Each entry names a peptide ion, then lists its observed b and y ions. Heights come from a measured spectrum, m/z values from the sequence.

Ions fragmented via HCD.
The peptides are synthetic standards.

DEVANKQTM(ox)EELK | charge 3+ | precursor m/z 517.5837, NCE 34
<peaks>
147.113 | 213 <y(1)>
245.077 | 1000 <b(2)>
260.197 | 218 <y(2)>
333.162 | 5 <y(5)(2+)>
344.145 | 73 <b(3)>
383.686 | 10 <y(6)(2+)>
389.239 | 32 <y(3)>
415.182 | 8 <b(4)>
443.717 | 2 <b(8)(2+)>
447.715 | 1 <y(7)(2+)>
511.763 | 114 <y(8)(2+)>
518.282 | 57 <y(4)>
568.784 | 150 <y(9)(2+)>
604.303 | 311 <y(10)(2+)>
653.837 | 213 <y(11)(2+)>
657.320 | 2 <b(6)>
665.317 | 29 <y(5)>
718.359 | 3 <y(12)(2+)>
766.365 | 73 <y(6)>
785.379 | 3 <b(7)>
894.424 | 69 <y(7)>
1022.519 | 18 <y(8)>
1136.562 | 4 <y(9)>
</peaks>

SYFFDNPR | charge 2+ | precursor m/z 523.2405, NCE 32
<peaks>
175.119 | 43 <y(1)>
251.103 | 324 <b(2)>
272.172 | 103 <y(2)>
324.659 | 7 <y(5)(2+)>
386.215 | 272 <y(3)>
398.171 | 38 <b(3)>
501.242 | 312 <y(4)>
648.310 | 636 <y(5)>
795.378 | 1000 <y(6)>
958.442 | 8 <y(7)>
</peaks>

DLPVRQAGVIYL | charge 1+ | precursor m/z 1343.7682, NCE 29
<peaks>
326.171 | 8 <b(3)>
581.341 | 52 <b(5)>
709.399 | 17 <b(6)>
780.436 | 13 <b(7)>
936.526 | 14 <b(9)>
1049.610 | 21 <b(10)>
1115.657 | 95 <y(10)>
1212.674 | 45 <b(11)>
1228.741 | 1000 <y(11)>
</peaks>

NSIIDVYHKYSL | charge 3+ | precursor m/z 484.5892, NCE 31
<peaks>
110.071 | 119 <immonium H>
132.102 | 303 <y(1)>
202.082 | 255 <b(2)>
219.134 | 141 <y(2)>
315.166 | 114 <b(3)>
324.179 | 167 <y(5)(2+)>
405.711 | 289 <y(6)(2+)>
455.245 | 297 <y(7)(2+)>
510.292 | 350 <y(4)>
512.759 | 713 <y(8)(2+)>
569.301 | 1000 <y(9)(2+)>
647.351 | 485 <y(5)>
660.833 | 231 <b(11)(2+)>
810.414 | 335 <y(6)>
909.483 | 180 <y(7)>
1024.510 | 408 <y(8)>
</peaks>

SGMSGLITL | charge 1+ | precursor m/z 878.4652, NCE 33
<peaks>
132.102 | 16 <y(1)>
145.061 | 49 <b(2)>
233.150 | 297 <y(2)>
276.101 | 323 <b(3)>
346.234 | 51 <y(3)>
363.133 | 137 <b(4)>
420.155 | 544 <b(5)>
533.239 | 1000 <b(6)>
646.323 | 136 <b(7)>
747.371 | 51 <b(8)>
</peaks>

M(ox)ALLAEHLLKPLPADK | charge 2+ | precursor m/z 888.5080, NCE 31
<peaks>
147.113 | 43 <y(1)>
219.080 | 255 <b(2)>
262.140 | 132 <y(2)>
332.164 | 438 <b(3)>
333.177 | 95 <y(3)>
430.230 | 1000 <y(4)>
445.248 | 76 <b(4)>
516.285 | 57 <b(5)>
543.314 | 40 <y(5)>
566.348 | 40 <y(10)(2+)>
617.355 | 26 <b(11)(2+)>
630.869 | 18 <y(11)(2+)>
640.366 | 521 <y(6)>
645.328 | 47 <b(6)>
666.388 | 65 <y(12)(2+)>
673.897 | 11 <b(12)(2+)>
722.423 | 6 <b(13)(2+)>
722.930 | 110 <y(13)(2+)>
757.942 | 11 <b(14)(2+)>
768.461 | 230 <y(7)>
779.472 | 103 <y(14)(2+)>
782.387 | 123 <b(7)>
814.990 | 37 <y(15)(2+)>
815.455 | 109 <b(15)(2+)>
881.545 | 162 <y(8)>
895.471 | 152 <b(8)>
994.630 | 138 <y(9)>
1008.555 | 148 <b(9)>
1131.688 | 205 <y(10)>
1136.650 | 80 <b(10)>
1233.702 | 9 <b(11)>
1260.731 | 142 <y(11)>
1331.768 | 187 <y(12)>
1346.786 | 114 <b(12)>
1444.852 | 94 <y(13)>
1557.936 | 15 <y(14)>
</peaks>

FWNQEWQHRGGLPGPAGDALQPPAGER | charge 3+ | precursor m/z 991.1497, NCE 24
<peaks>
175.119 | 124 <y(1)>
334.155 | 115 <b(2)>
626.326 | 629 <y(6)>
656.802 | 110 <b(9)(2+)>
705.299 | 108 <b(5)>
713.824 | 106 <b(11)(2+)>
716.863 | 1000 <y(15)(2+)>
754.384 | 121 <y(7)>
770.366 | 823 <b(12)(2+)>
818.892 | 86 <b(13)(2+)>
847.403 | 259 <b(14)(2+)>
867.468 | 123 <y(8)>
908.477 | 219 <y(19)(2+)>
931.448 | 152 <b(16)(2+)>
938.505 | 248 <y(9)>
977.006 | 278 <y(20)(2+)>
1017.472 | 308 <b(18)(2+)>
1041.035 | 130 <y(21)(2+)>
1052.990 | 123 <b(19)(2+)>
1109.532 | 144 <b(20)(2+)>
1110.554 | 212 <y(11)>
1134.075 | 244 <y(22)(2+)>
1173.562 | 378 <b(21)(2+)>
1198.596 | 119 <y(23)(2+)>
1262.626 | 99 <y(24)(2+)>
1278.644 | 73 <y(13)>
1319.647 | 192 <y(25)(2+)>
1335.665 | 89 <y(14)>
1432.718 | 405 <y(15)>
1539.724 | 274 <b(12)>
</peaks>

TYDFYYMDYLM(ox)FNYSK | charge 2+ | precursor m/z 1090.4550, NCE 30
<peaks>
147.113 | 66 <y(1)>
234.145 | 168 <y(2)>
265.118 | 444 <b(2)>
380.145 | 1000 <b(3)>
397.208 | 94 <y(3)>
511.251 | 151 <y(4)>
527.214 | 97 <b(4)>
658.320 | 312 <y(5)>
805.355 | 219 <y(6)>
918.439 | 182 <y(7)>
1081.502 | 185 <y(8)>
1196.529 | 193 <y(9)>
1327.570 | 208 <y(10)>
1490.633 | 170 <y(11)>
</peaks>

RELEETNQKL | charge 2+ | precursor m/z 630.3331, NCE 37
<peaks>
260.197 | 302 <y(2)>
286.151 | 113 <b(2)>
379.688 | 18 <b(6)(2+)>
399.235 | 209 <b(3)>
528.278 | 540 <b(4)>
657.320 | 729 <b(5)>
758.368 | 415 <b(6)>
872.411 | 1000 <b(7)>
1000.469 | 509 <b(8)>
1128.564 | 29 <b(9)>
</peaks>

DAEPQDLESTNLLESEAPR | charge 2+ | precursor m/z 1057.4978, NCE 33
<peaks>
175.119 | 534 <y(1)>
187.071 | 294 <b(2)>
272.172 | 399 <y(2)>
316.114 | 123 <b(3)>
343.209 | 434 <y(3)>
472.251 | 152 <y(4)>
559.283 | 553 <y(5)>
688.326 | 640 <y(6)>
769.336 | 72 <b(7)>
801.410 | 619 <y(7)>
899.945 | 560 <y(16)(2+)>
914.494 | 324 <y(8)>
1028.537 | 463 <y(9)>
1129.585 | 411 <y(10)>
1216.617 | 1000 <y(11)>
1345.659 | 611 <y(12)>
1458.743 | 186 <y(13)>
1573.770 | 144 <y(14)>
</peaks>

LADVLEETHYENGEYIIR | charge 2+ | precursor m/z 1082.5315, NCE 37
<peaks>
175.119 | 528 <y(1)>
185.128 | 231 <b(2)>
288.203 | 216 <y(2)>
300.155 | 1000 <b(3)>
399.224 | 239 <b(4)>
564.350 | 197 <y(4)>
647.315 | 153 <y(10)(2+)>
864.457 | 341 <y(7)>
993.500 | 362 <y(8)>
1156.563 | 444 <y(9)>
1293.622 | 327 <y(10)>
1394.670 | 215 <y(11)>
1523.713 | 273 <y(12)>
1652.755 | 252 <y(13)>
</peaks>